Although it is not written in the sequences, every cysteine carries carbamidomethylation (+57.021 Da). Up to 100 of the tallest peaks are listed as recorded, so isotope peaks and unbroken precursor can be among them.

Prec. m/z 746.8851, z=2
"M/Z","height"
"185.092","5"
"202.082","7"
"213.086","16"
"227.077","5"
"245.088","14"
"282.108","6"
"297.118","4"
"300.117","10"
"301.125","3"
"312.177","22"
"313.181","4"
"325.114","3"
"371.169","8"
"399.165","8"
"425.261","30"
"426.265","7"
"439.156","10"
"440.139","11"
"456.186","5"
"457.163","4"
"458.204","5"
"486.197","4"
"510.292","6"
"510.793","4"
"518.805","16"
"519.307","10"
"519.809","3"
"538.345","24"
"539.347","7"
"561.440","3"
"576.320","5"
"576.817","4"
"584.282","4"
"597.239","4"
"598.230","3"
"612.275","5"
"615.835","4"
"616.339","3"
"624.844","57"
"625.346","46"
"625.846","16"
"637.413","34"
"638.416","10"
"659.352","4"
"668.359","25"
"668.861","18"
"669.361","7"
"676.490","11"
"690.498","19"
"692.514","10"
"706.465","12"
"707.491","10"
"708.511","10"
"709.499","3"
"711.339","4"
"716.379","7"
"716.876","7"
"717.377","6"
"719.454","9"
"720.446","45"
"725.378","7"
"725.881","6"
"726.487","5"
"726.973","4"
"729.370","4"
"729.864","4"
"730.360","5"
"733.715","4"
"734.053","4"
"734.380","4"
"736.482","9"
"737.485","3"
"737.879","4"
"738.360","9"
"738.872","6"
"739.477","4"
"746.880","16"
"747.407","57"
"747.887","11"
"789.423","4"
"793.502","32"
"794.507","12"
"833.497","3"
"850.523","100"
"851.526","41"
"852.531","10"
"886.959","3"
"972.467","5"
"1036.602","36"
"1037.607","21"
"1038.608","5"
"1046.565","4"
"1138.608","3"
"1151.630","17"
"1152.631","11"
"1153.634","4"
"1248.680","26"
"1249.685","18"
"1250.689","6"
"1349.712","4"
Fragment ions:
  850.52 y8
  624.84 y11^2
  625.35 y11^2 isotope
  851.53 y8 isotope
  1036.60 y9
  637.41 y5
  793.50 y7
  425.26 y3
  1248.68 y11
  668.36 y12^2
  538.35 y4
  312.18 y2
  1037.61 y9 isotope
  1249.69 y11 isotope
  668.86 y12^2 isotope
  1151.63 y10
  213.09 internal PD
  518.81 y9^2
  746.88 precursor^2
  625.85 y11^2 2nd isotope
  245.09 b2
  794.51 y7 isotope
  440.14 b4-17
  1152.63 y10 isotope
  519.31 y9^2 isotope
  300.12 internal SPD
  852.53 y8 2nd isotope
  439.16 b4-18
  638.42 y5 isotope
  736.48 y6
  719.45 y6-17
  399.17 internal PDW
  426.27 y3 isotope
  539.35 y4 isotope
  669.36 y12^2 2nd isotope
  510.29 y9-17^2
  282.11 internal SPD-18
  1250.69 y11 2nd isotope
  612.28 internal PDWGGV
  227.08 b2-18
  456.19 internal PDWG
  576.32 y10^2
  1038.61 y9 2nd isotope
  185.09 internal SP
  737.88 precursor-18^2
  615.84 y11-18^2
  486.20 internal SPDW
  457.16 b4
  576.82 y10^2 isotope
  659.35 y12-18^2
  313.18 y2 isotope
  510.79 y9-17^2 isotope
  1153.63 y10 2nd isotope
  737.49 y6 isotope
  325.11 b3-17
  616.34 y11-18^2 isotope
  833.50 y8-17
  519.81 y9^2 2nd isotope
Top candidate: (carb)-NSPDWGGVVILHR
Confidence in the match: 0.99
Not ruled out: none in contention
Theoretical neutral mass: 1491.7583 Da
Precursor error: -1.7 ppm
Explained intensity: 71%
Backbone bonds with an ion: 11 of 12

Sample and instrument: Organism(s): Homo sapiens. Conditions of this sample: strain: BT-474; material: cultured breast cancer cells; extract: full proteome, hydrophilic strong anion exchange fractionation; fraction: 6. Peptides were produced with trypsin as the protease. The peptide ions were fragmented by HCD.